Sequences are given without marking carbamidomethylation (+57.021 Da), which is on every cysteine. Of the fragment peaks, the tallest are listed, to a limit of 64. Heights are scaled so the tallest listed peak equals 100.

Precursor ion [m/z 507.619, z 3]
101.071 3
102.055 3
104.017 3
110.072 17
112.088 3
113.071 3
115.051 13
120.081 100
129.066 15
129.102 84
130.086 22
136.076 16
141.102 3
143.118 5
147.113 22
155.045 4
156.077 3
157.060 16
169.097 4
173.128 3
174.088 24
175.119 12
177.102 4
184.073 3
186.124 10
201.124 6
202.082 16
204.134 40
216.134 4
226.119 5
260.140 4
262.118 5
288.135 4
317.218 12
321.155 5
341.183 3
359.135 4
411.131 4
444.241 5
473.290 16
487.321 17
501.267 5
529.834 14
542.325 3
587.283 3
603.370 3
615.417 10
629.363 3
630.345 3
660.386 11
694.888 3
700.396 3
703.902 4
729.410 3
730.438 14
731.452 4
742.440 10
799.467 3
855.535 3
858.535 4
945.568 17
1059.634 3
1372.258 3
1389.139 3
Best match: NSGGFLSKDKGLLGK
Confidence: almost certain
Intensity explained: 71%
Protein match: Extended synaptotagmin-2 (ESYT2, A0FGR8)
Protein positions: 876-890
Observed mass: 1519.835 Da
Order not shown by the fragments: G11-L12
Fragment assignments:
- imm(F), 120.081
- y1-H2O, 129.102
- y2, 204.134
- a2, 174.088
- y1, 147.113
- y1-NH3, 130.086
- y9, 945.568
- y5, 487.321
- y9^2, 473.290
- b2, 202.082
- y10^2, 529.834
- y7, 730.438
- int(GG), 115.051
- y3, 317.218
- y13^2, 660.386
- y2-H2O, 186.124
- y6, 615.417
- int(LS), 201.124
- int(GGF), 262.118
- int(LSKD), 444.241
- int(SK), 216.134
- y8, 858.535
- y14^2, 703.902
- y14-H2O^2, 694.888
- int(LS-CO), 173.128
- y11^2, 603.370
- b2-H2O, 184.073

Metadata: Species of origin: Homo sapiens. The sample: material: peripheral blood mononuclear cells; treatment: untreated control; extract: cytoplasmic proteins; method: LC-MS/MS, Q Exactive. Peptides were generated by digestion with trypsin. Fragmentation used: HCD.